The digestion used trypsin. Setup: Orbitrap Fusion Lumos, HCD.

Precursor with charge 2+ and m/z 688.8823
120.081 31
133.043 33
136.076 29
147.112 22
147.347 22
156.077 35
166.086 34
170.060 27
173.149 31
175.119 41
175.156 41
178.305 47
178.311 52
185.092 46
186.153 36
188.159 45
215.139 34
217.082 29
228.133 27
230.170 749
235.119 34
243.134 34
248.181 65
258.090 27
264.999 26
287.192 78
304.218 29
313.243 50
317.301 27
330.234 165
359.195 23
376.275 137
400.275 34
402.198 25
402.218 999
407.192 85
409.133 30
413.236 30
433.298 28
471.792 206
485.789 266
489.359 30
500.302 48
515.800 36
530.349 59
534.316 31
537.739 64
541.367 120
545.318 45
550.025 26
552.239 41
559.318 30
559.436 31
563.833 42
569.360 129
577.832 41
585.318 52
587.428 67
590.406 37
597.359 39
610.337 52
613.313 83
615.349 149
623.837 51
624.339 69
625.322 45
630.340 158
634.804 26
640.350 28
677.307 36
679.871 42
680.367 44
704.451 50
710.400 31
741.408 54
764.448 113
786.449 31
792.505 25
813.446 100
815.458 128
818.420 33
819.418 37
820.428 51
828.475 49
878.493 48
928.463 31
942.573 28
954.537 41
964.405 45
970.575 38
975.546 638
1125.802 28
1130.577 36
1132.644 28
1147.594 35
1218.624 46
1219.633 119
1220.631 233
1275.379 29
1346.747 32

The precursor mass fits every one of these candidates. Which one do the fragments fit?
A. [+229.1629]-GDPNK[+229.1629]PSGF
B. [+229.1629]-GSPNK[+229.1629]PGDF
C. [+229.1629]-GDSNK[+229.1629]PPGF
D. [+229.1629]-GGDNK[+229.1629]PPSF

A

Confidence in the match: 0.99
Annotation:
  120.08 F immonium
  166.09 y1
  230.17 whole tag
  287.19 b1
  402.22 b2
  407.19 y4
  485.79 b5++
  534.32 b6++
  569.36 internal PNK[+229.1629]
  577.83 b7++
  585.32 a4
  613.31 b4
  679.87 precursor-H2O++
  680.37 precursor-NH3++
  764.45 y5
  878.49 y6
  942.57 a5
  970.58 b5
  975.55 y7